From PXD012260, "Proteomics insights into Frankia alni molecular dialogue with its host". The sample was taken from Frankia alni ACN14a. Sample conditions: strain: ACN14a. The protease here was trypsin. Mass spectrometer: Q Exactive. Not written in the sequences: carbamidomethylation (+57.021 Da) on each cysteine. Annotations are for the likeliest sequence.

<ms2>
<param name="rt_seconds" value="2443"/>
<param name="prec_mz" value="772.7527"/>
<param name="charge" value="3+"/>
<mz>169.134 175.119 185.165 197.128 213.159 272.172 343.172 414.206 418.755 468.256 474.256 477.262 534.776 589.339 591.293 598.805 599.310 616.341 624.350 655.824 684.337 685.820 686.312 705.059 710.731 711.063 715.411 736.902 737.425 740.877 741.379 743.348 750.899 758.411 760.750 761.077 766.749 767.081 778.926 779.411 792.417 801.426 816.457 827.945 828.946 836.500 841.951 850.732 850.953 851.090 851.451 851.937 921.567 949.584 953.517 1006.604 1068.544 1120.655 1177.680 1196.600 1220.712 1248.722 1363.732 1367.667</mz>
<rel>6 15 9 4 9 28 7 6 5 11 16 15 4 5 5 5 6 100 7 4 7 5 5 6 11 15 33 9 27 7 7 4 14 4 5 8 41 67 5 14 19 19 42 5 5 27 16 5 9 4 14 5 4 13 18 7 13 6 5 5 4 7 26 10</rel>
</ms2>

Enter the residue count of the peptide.
Number of residues: 23.

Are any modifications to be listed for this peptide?
None to report.

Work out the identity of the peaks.
y1 = 175.119, y6 = 616.341, y7 = 715.411, y8 = 816.457, y9 = 953.517, y9²⁺ = 477.262, y10 = 1068.544, y10²⁺ = 534.776, y12 = 1196.600, y12²⁺ = 598.805, y13²⁺ = 655.824, y14 = 1367.667, y14²⁺ = 684.337, y15²⁺ = 740.877, y21³⁺ = 710.731, b3 = 343.172, b4 = 414.206, b6 = 624.350, b7 = 737.425, b8 = 836.500, b8²⁺ = 418.755, b9 = 949.584, b10 = 1006.604, b11 = 1120.655, b12 = 1177.680, b12²⁺ = 589.339, b14 = 1363.732, b15²⁺ = 750.899, b16²⁺ = 801.426, b17²⁺ = 850.953, y6-NH3 = 599.310, y9-H2O²⁺ = 468.256, b16-H2O²⁺ = 792.417, b17-H2O²⁺ = 841.951, p-H2O³⁺ = 766.749, p-NH3³⁺ = 767.081, internal-VP-CO = 169.134, internal-LV-CO = 185.165, internal-VP = 197.128, internal-LV = 213.159, y21³⁺ M+1 = 711.063, y15²⁺ M+1 = 741.379, b17²⁺ M+1 = 851.451

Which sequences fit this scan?
ADRAPLLVLGNGADHTVPASVSR, 0.99